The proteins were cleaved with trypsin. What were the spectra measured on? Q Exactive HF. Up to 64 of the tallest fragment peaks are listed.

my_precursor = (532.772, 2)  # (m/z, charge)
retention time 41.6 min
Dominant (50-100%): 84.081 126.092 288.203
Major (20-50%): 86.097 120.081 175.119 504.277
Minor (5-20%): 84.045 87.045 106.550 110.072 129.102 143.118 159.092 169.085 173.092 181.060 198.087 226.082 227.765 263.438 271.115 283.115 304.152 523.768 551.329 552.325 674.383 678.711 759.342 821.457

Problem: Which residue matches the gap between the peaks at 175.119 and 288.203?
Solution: The residue matching the gap of 113.084 is leucine or isoleucine (L/I), residue mass 113.084.

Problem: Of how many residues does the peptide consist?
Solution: The peptide is 8 residues long.

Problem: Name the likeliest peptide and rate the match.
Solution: QDFK[Acetyl]TDLR (confidence 0.99)

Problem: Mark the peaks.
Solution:
- 84.045: imm. Q-NH3
- 86.097: imm. L/I
- 120.081: imm. F
- 126.092: imm. K(ac)-NH3
- 143.118: imm. K(ac)
- 175.119: y1
- 226.082: b2-H2O
- 288.203: y2
- 504.277: y4
- 523.768: prec-H2O(2+)
- 674.383: y5
- 821.457: y6

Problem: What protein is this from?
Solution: Histone H3.3 (H3-3A, P84243), residues 77 to 84; it is shared, with other genes numbering 3.

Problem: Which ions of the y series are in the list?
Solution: y1, y2, y4, y5 and y6.

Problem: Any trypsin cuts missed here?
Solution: No.

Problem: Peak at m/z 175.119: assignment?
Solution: m/z 175.119 represents y1, namely the last residue (R), charge 1+.